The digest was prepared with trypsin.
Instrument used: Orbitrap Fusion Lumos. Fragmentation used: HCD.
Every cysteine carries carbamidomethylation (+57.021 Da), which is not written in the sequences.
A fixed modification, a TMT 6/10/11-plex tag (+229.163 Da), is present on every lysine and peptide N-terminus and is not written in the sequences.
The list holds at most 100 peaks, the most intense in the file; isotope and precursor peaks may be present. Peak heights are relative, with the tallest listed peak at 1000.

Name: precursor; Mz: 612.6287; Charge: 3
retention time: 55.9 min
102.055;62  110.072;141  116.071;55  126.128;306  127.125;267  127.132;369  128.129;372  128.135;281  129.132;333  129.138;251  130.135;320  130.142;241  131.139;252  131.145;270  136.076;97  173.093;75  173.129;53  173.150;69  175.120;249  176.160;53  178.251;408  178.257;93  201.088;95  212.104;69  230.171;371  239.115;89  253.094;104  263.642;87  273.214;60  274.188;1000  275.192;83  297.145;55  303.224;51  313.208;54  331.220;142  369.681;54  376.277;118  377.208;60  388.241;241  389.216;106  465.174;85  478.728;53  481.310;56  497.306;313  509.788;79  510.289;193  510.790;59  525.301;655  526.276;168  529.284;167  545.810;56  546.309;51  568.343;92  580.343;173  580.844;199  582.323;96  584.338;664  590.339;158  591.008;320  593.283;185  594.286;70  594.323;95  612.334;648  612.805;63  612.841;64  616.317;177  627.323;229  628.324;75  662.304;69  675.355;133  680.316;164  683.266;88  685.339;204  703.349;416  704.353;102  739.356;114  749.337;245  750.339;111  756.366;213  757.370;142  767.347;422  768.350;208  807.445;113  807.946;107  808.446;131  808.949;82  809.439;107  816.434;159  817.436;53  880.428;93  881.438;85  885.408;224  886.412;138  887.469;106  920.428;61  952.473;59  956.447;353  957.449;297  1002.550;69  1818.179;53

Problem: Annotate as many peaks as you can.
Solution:
y1+ +R: 175.120
y2+ +V: 274.188
y3+ +D: 389.216
y4+ +H: 526.276
y4++: 263.642
y5+ +T: 627.323
y6+ +E: 756.366
y7+ +E: 885.408
y8+ +A: 956.447
y8++: 478.728
b1+ +M(ox): 377.208
b3+ +TN(deam): 593.283
b4+ +S: 680.316
b5+ +S: 767.347
b6+ +I: 880.428
y6-H2O++: 369.681
b3-CH4SO+: 529.284
b4-CH4SO+: 616.317
b4-H2O+: 662.304
b5-CH4SO+: 703.349
b5-H2O+: 749.337
b6-CH4SO+: 816.434
b7-CH4SO+: 887.469
a5+: 739.356
imm(E): 102.055
imm(H): 110.072
cleaved tag: 230.171
reporter: 126.128
reporter: 127.125
reporter: 127.132
reporter: 128.129
reporter: 128.135
reporter: 129.132
reporter: 129.138
reporter: 130.135
reporter: 130.142
reporter: 131.139
reporter: 131.145
y2+ iso1: 275.192
b3+ iso1: 594.286
y5+ iso1: 628.324
b5-CH4SO+ iso1: 704.353
b5-H2O+ iso1: 750.339
y6+ iso1: 757.370
b5+ iso1: 768.350
b6-CH4SO+ iso1: 817.436
b6+ iso1: 881.438
y7+ iso1: 886.412
y8+ iso1: 957.449

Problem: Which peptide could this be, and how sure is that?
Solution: M(ox)TN(deam)SSIAEETHDVR
Posterior probability: 98%

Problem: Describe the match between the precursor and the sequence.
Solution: That is an error of +4.0 ppm, since the calculated m/z is 612.6263.

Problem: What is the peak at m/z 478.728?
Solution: At m/z 478.728 the ion is y8++, which denotes the last 8 residues (AEETHDVR), charge 2+.